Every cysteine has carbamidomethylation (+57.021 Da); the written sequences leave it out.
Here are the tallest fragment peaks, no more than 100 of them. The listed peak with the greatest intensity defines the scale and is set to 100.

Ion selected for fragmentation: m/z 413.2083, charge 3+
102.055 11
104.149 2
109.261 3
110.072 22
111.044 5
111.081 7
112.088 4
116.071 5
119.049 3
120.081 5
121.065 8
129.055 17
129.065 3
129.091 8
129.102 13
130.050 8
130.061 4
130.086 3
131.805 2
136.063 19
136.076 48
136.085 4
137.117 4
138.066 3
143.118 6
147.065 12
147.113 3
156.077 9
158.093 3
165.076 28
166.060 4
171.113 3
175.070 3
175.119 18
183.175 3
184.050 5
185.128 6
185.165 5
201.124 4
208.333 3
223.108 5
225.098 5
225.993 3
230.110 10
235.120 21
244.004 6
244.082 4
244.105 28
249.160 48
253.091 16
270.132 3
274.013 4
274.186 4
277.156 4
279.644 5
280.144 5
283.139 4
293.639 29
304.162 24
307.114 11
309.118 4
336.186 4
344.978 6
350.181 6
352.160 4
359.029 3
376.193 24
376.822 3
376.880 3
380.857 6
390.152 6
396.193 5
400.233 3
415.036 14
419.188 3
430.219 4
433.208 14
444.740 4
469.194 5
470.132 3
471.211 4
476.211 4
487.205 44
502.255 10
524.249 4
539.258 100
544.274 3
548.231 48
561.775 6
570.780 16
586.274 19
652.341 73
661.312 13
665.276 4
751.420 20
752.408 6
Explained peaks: 175.119 [y1 +R], 376.193 [y3 +SN], 539.258 [y4 +Y], 270.132 [y4(2+)], 652.341 [y5 +L], 751.420 [y6 +V], 444.740 [y7(2+) +H], 502.255 [y8(2+) +N[Deamidated]], 570.780 [y9(2+) +H], 380.857 [y9(3+)], 235.120 [b2 +PH], 487.205 [b4 +N[Deamidated]H], 244.105 [b4(2+)], 586.274 [b5 +V], 293.639 [b5(2+)], 350.181 [b6(2+) +L], 158.093 [y1-NH3], 561.775 [y9-H2O(2+)], 469.194 [b4-H2O], 225.098 [int. HN[Deamidated]-CO], 249.160 [int. LY-CO], 253.091 [int. HN[Deamidated]], 277.156 [int. LY], 352.160 [int. N[Deamidated]HV], 390.152 [int. HN[Deamidated]H], 110.072 [immonium H], 112.088 [immonium R-NH3], 136.076 [immonium Y]
Rank 1: PHN[Deamidated]HVLYSNR
How sure: high, 99%
PTMs: deamidation on N3; Formula: C54H80N18O16; Error: +2.5 ppm; Organism: Homo sapiens; Measured neutral mass: 1236.603 Da; Residues whose order the peaks leave open: S8-N9

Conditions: Material from Homo sapiens was analysed. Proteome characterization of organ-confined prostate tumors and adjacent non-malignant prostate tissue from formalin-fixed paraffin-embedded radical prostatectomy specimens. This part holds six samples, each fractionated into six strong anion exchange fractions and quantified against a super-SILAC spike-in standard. Conditions of this sample: material: prostate tissue, FFPE radical prostatectomy; extract: whole cell protein extract, FASP digest; method: super-SILAC spike-in, SAX fractionation, Q Exactive. Note that fragmentation was by HCD.